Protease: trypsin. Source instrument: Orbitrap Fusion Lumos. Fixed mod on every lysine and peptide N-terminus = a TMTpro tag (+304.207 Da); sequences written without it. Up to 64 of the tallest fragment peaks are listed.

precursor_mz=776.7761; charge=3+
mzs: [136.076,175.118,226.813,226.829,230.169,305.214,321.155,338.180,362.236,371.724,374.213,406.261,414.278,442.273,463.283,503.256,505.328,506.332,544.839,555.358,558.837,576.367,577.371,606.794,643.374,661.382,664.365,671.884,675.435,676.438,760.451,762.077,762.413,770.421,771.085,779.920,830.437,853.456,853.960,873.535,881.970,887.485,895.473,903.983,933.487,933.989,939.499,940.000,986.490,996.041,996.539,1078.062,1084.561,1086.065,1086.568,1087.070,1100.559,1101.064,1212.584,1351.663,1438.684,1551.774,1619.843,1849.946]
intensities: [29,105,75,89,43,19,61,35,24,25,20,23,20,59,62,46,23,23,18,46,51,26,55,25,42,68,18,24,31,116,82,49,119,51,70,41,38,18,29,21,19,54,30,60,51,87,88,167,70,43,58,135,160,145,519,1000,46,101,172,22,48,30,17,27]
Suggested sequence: HLPDKAIDVIDEAGAR, probability 90%
Formula: C90[13C]14H172N24[15N]4O31
Theoretical neutral mass: 2327.3094 Da
Share of listed intensity explained: 8%
Peak identities: y1 = 175.118, tag ion = 305.214, y4 = 374.213, a1 = 414.278, b1 = 442.273, y5 = 503.256, b2 = 555.358, y8 = 830.437, y14²⁺ = 887.485
Another precursor seems to contribute: GTPTVISRPESEFTAIYR (3+), giving y2 = 338.180, b2 = 463.283, b4 = 661.382, b5 = 760.451, y6 = 770.421, b6 = 873.535, y8 = 986.490, y10 = 1212.584